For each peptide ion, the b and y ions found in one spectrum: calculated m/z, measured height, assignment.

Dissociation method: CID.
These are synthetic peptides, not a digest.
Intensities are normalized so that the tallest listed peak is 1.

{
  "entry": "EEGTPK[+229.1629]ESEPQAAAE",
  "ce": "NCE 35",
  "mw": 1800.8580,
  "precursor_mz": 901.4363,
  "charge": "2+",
  "data": {"417.162": [0.01, "b4"],"489.230": [0.01, "y5"],"586.283": [0.42, "y6"],"644.833": [0.01, "y10 2+"],"657.325": [0.09, "b10 2+"],"693.359": [0.21, "y11 2+"],"715.326": [0.07, "y7"],"721.354": [0.12, "b11 2+"],"743.883": [0.09, "y12 2+"],"756.873": [0.38, "b12 2+"],"772.394": [0.29, "y13 2+"],"792.391": [0.68, "b13 2+"],"802.358": [0.10, "y8"],"827.910": [1.00, "b14 2+"],"836.915": [0.50, "y14 2+"],"871.472": [0.19, "b6"],"931.400": [0.03, "y9"],"1000.515": [0.05, "b7"],"1087.547": [0.07, "b8"],"1216.589": [0.56, "b9"],"1385.711": [0.10, "y11"],"1441.701": [0.04, "b11"]}
}

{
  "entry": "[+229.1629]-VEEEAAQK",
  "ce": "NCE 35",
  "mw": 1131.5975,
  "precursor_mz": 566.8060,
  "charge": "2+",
  "data": {"275.171": [0.10, "y2"],"329.239": [0.08, "b1"],"338.169": [0.01, "y6 2+"],"346.208": [0.10, "y3"],"402.690": [0.03, "y7 2+"],"417.246": [0.43, "y4"],"458.281": [0.21, "b2"],"546.288": [0.18, "y5"],"587.324": [0.26, "b3"],"675.331": [0.11, "y6"],"716.366": [0.87, "b4"],"787.404": [0.79, "b5"],"804.373": [0.06, "y7"],"858.441": [1.00, "b6"],"986.499": [0.64, "b7"]}
}

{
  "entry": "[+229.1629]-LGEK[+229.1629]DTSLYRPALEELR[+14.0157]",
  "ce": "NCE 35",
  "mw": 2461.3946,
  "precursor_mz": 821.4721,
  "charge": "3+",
  "data": {"302.219": [0.20, "y2"],"343.254": [0.02, "b1"],"400.276": [0.01, "b2"],"431.261": [0.04, "y3"],"443.792": [0.01, "b4 2+"],"501.305": [0.09, "b5 2+"],"529.318": [0.04, "b3"],"560.304": [0.02, "y4"],"580.825": [0.02, "y9 2+"],"595.345": [0.02, "b7 2+"],"651.887": [0.03, "b8 2+"],"673.388": [0.02, "y5"],"680.883": [0.02, "y11 2+"],"731.407": [0.84, "y12 2+"],"733.419": [0.06, "b9 2+"],"744.425": [0.03, "y6"],"788.920": [0.03, "y13 2+"],"811.469": [0.08, "b10 2+"],"841.478": [0.12, "y7"],"859.996": [0.01, "b11 2+"],"886.576": [0.03, "b4"],"895.514": [0.02, "b12 2+"],"952.056": [0.04, "b13 2+"],"967.549": [0.07, "y14 2+"],"1001.603": [0.42, "b5"],"1016.578": [0.23, "b14 2+"],"1032.070": [0.03, "y15 2+"],"1060.581": [0.11, "y16 2+"],"1081.099": [1.00, "b15 2+"],"1102.651": [0.01, "b6"],"1137.641": [0.15, "b16 2+"],"1160.642": [0.05, "y9"],"1273.726": [0.02, "y10"],"1461.806": [0.01, "y12"]}
}

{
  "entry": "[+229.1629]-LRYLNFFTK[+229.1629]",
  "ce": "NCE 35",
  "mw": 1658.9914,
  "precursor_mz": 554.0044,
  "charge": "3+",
  "data": {"188.642": [0.01, "y1 2+"],"250.181": [0.09, "b2 2+"],"312.700": [0.02, "y3 2+"],"331.713": [0.07, "b3 2+"],"343.254": [0.03, "b1"],"376.276": [0.40, "y1"],"386.234": [0.01, "y4 2+"],"388.255": [0.07, "b4 2+"],"443.255": [0.01, "y5 2+"],"445.276": [0.45, "b5 2+"],"477.323": [1.00, "y2"],"499.355": [0.07, "b2"],"499.797": [0.03, "y6 2+"],"518.811": [0.47, "b6 2+"],"581.329": [0.02, "y7 2+"],"592.345": [0.35, "b7 2+"],"624.392": [0.58, "y3"],"642.869": [0.21, "b8 2+"],"659.379": [0.04, "y8 2+"],"662.419": [0.02, "b3"],"771.460": [0.26, "y4"],"775.503": [0.04, "b4"],"885.503": [0.06, "y5"],"889.546": [0.09, "b5"],"998.587": [0.02, "y6"],"1036.614": [0.07, "b6"],"1161.651": [0.02, "y7"],"1183.682": [0.03, "b7"],"1284.730": [0.02, "b8"]}
}

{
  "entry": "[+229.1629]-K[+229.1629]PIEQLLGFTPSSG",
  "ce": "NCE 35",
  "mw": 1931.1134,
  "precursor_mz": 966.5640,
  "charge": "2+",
  "data": {"347.156": [0.07, "y4"],"448.204": [0.07, "y5"],"587.428": [0.15, "b1"],"640.921": [0.20, "b7 2+"],"652.294": [0.02, "y7"],"669.431": [0.41, "b8 2+"],"742.966": [0.34, "b9 2+"],"765.378": [0.03, "y8"],"793.490": [1.00, "b10 2+"],"797.565": [0.03, "b3"],"842.016": [0.01, "b11 2+"],"878.462": [0.01, "y9"],"885.532": [0.08, "b12 2+"],"926.608": [0.06, "b4"],"929.048": [0.03, "b13 2+"],"1054.666": [0.06, "b5"],"1167.750": [0.12, "b6"],"1280.834": [0.22, "b7"],"1337.856": [0.07, "b8"],"1345.700": [0.02, "y13"],"1484.924": [0.15, "b9"],"1585.972": [0.17, "b10"]}
}

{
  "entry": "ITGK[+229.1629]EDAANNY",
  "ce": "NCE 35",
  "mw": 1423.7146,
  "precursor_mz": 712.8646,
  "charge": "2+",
  "data": {"296.124": [0.12, "y2"],"410.167": [0.12, "y3"],"437.248": [0.02, "b6 2+"],"472.766": [0.03, "b7 2+"],"481.204": [0.10, "y4"],"508.285": [0.08, "b8 2+"],"552.241": [0.09, "y5"],"565.306": [0.26, "b9 2+"],"577.288": [0.05, "y8 2+"],"605.799": [0.36, "y9 2+"],"622.328": [1.00, "b10 2+"],"629.418": [0.14, "b4"],"656.323": [0.09, "y10 2+"],"667.268": [0.14, "y6"],"758.461": [0.15, "b5"],"796.311": [0.04, "y7"],"873.488": [0.20, "b6"],"944.525": [0.34, "b7"],"1015.562": [0.43, "b8"],"1129.605": [0.23, "b9"],"1210.590": [0.03, "y9"]}
}

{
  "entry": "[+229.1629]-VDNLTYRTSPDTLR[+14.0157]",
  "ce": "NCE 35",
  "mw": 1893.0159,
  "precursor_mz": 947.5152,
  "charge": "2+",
  "data": {"302.219": [0.01, "y2"],"329.239": [0.02, "b1"],"403.266": [0.40, "y3"],"444.266": [0.16, "b2"],"558.308": [0.04, "b3"],"596.830": [0.02, "b8 2+"],"612.323": [0.01, "y10 2+"],"615.346": [0.05, "y5"],"640.346": [0.01, "b9 2+"],"668.865": [0.03, "y11 2+"],"671.393": [0.04, "b4"],"688.872": [0.01, "b10 2+"],"702.378": [0.05, "y6"],"725.886": [1.00, "y12 2+"],"746.386": [0.24, "b11 2+"],"772.440": [0.03, "b5"],"783.400": [0.05, "y13 2+"],"796.910": [0.05, "b12 2+"],"803.426": [0.10, "y7"],"853.452": [0.11, "b13 2+"],"935.504": [0.01, "b6"],"1091.605": [0.05, "b7"],"1122.590": [0.01, "y9"],"1192.652": [0.02, "b8"],"1223.638": [0.01, "y10"],"1279.684": [0.04, "b9"],"1336.722": [0.01, "y11"],"1376.737": [0.05, "b10"],"1450.765": [0.07, "y12"],"1491.764": [0.65, "b11"],"1592.812": [0.02, "b12"],"1705.896": [0.09, "b13"]}
}

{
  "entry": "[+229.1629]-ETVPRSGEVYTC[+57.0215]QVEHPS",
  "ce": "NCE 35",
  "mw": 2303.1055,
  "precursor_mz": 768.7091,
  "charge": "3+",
  "data": {"235.106": [0.01, "y4 2+"],"340.162": [0.02, "y3"],"359.213": [0.02, "b1"],"450.261": [0.01, "b6 2+"],"543.293": [0.05, "b8 2+"],"559.329": [0.04, "b3"],"560.740": [0.01, "y9 2+"],"568.273": [0.03, "y5"],"592.827": [0.04, "b9 2+"],"610.274": [0.01, "y10 2+"],"656.382": [0.02, "b4"],"674.359": [0.08, "b10 2+"],"703.306": [0.05, "y12 2+"],"724.883": [0.10, "b11 2+"],"746.822": [0.08, "y13 2+"],"804.898": [0.05, "b12 2+"],"812.483": [0.02, "b5"],"824.873": [0.01, "y14 2+"],"856.362": [0.03, "y7"],"868.927": [0.28, "b13 2+"],"873.399": [0.03, "y15 2+"],"918.462": [0.27, "b14 2+"],"922.933": [0.03, "y16 2+"],"956.536": [0.01, "b7"],"957.409": [0.02, "y8"],"973.457": [0.05, "y17 2+"],"982.983": [1.00, "b15 2+"],"1051.512": [0.38, "b16 2+"],"1120.473": [0.01, "y9"]}
}

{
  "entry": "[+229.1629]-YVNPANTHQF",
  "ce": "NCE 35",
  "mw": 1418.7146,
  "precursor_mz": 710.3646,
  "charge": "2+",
  "data": {"294.145": [0.02, "y2"],"393.234": [0.03, "b1"],"431.204": [0.05, "y3"],"464.717": [0.01, "y8 2+"],"492.302": [0.04, "b2"],"532.251": [0.05, "y4"],"563.796": [0.13, "b8 2+"],"606.345": [0.16, "b3"],"627.825": [1.00, "b9 2+"],"646.294": [0.05, "y5"],"703.398": [0.02, "b4"],"774.435": [0.09, "b5"],"814.384": [0.06, "y7"],"888.478": [0.14, "b6"],"928.427": [0.03, "y8"],"989.525": [0.20, "b7"],"1027.496": [0.02, "y9"],"1126.584": [0.10, "b8"]}
}

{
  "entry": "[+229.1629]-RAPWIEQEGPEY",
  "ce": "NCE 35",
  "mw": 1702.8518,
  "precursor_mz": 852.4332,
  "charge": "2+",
  "data": {"386.271": [0.07, "b1"],"408.177": [0.06, "y3"],"457.308": [0.05, "b2"],"465.198": [0.06, "y4"],"491.787": [0.11, "b6 2+"],"555.817": [0.12, "b7 2+"],"594.241": [0.03, "y5"],"620.338": [0.48, "b8 2+"],"648.849": [0.17, "b9 2+"],"697.375": [0.16, "b10 2+"],"722.299": [0.10, "y6"],"740.440": [0.15, "b4"],"761.896": [1.00, "b11 2+"],"964.426": [0.03, "y8"],"982.567": [0.27, "b6"],"1110.626": [0.13, "b7"],"1150.505": [0.01, "y9"],"1239.668": [0.20, "b8"],"1247.558": [0.05, "y10"],"1296.690": [0.17, "b9"],"1318.595": [0.03, "y11"]}
}

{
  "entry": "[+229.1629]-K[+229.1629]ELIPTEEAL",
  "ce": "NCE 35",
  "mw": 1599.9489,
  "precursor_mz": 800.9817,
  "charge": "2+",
  "data": {"520.349": [0.02, "b5 2+"],"562.272": [0.03, "y5"],"570.873": [0.10, "b6 2+"],"587.428": [0.03, "b1"],"635.395": [0.32, "b7 2+"],"659.325": [0.38, "y6"],"699.916": [0.91, "b8 2+"],"716.471": [0.07, "b2"],"735.434": [0.88, "b9 2+"],"772.409": [0.04, "y7"],"829.555": [0.20, "b3"],"942.639": [1.00, "b4"],"1140.739": [0.02, "b6"],"1269.782": [0.03, "b7"]}
}

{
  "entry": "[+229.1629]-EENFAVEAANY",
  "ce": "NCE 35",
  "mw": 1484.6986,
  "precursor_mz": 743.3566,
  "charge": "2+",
  "data": {"296.124": [0.21, "y2"],"359.213": [0.06, "b1"],"367.161": [0.12, "y3"],"438.198": [0.18, "y4"],"488.255": [0.03, "b2"],"567.241": [0.26, "y5"],"602.298": [0.21, "b3"],"666.309": [0.09, "y6"],"749.367": [0.06, "b4"],"820.404": [0.29, "b5"],"919.472": [1.00, "b6"],"1048.515": [0.47, "b7"],"1119.552": [0.24, "b8"],"1190.589": [0.41, "b9"]}
}